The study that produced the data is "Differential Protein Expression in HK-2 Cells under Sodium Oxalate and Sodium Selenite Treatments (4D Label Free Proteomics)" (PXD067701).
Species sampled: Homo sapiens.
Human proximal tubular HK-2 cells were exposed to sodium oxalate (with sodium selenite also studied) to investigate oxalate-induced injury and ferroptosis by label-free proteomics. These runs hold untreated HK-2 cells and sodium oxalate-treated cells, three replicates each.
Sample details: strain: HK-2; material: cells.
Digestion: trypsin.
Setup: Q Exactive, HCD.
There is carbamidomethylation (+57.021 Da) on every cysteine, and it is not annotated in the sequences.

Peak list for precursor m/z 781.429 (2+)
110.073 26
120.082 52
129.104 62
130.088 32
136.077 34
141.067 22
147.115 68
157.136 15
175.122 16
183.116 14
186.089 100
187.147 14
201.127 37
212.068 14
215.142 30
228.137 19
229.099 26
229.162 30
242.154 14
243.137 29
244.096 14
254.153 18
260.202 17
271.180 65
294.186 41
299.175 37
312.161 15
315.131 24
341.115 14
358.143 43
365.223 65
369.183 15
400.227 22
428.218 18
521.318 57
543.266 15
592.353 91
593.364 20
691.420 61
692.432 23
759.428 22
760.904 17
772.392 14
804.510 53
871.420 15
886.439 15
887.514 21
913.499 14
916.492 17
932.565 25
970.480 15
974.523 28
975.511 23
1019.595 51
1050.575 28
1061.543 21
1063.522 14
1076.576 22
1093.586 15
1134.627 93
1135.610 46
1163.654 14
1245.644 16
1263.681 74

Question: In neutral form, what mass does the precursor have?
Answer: It comes to 1560.843 Da, via (m/z − 1.00728) × 2.

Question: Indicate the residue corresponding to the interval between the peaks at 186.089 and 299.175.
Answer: The gap equals 113.086 and corresponds to leucine or isoleucine (L/I), which has a residue mass of 113.084.

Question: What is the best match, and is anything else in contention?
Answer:
1. GGALEDSQLVAGVAFK | very high, 99%

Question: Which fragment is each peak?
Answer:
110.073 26 ?
120.082 52 immonium F
129.104 62 y(1)-H2O
130.088 32 y(1)-NH3
136.077 34 ?
141.067 22 ?
147.115 68 y(1)
157.136 15 ?
175.122 16 ?
183.116 14 ?
186.089 100 b(3)
187.147 14 ?
201.127 37 ?
212.068 14 ?
215.142 30 int(LE-CO)
228.137 19 int(VAG)
229.099 26 ?
229.162 30 ?
242.154 14 int(QL)
243.137 29 int(LE)
244.096 14 ?
254.153 18 ?
260.202 17 ?
271.180 65 a(4)
294.186 41 y(2)
299.175 37 b(4)
312.161 15 ?
315.131 24 ?
341.115 14 ?
358.143 43 ?
365.223 65 y(3)
369.183 15 ?
400.227 22 a(5)
428.218 18 b(5)
521.318 57 y(5)
543.266 15 ?
592.353 91 y(6)
593.364 20 ?
691.420 61 y(7)
692.432 23 ?
759.428 22 ?
760.904 17 ?
772.392 14 ?
804.510 53 y(8)
871.420 15 b(9)
886.439 15 ?
887.514 21 ?
913.499 14 ?
916.492 17 ?
932.565 25 y(9)
970.480 15 b(10)
974.523 28 ?
975.511 23 ?
1019.595 51 y(10)
1050.575 28 ?
1061.543 21 ?
1063.522 14 ?
1076.576 22 ?
1093.586 15 ?
1134.627 93 y(11)
1135.610 46 ?
1163.654 14 ?
1245.644 16 y(12)-H2O
1263.681 74 y(12)

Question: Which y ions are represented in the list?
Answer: y1, y2, y3, y5, y6, y7, y8, y9, y10, y11 and y12.

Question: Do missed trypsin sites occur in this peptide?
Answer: No.

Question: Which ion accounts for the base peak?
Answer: The signal at m/z 186.089 is annotated b(3): the first 3 residues (GGA), charge 1+.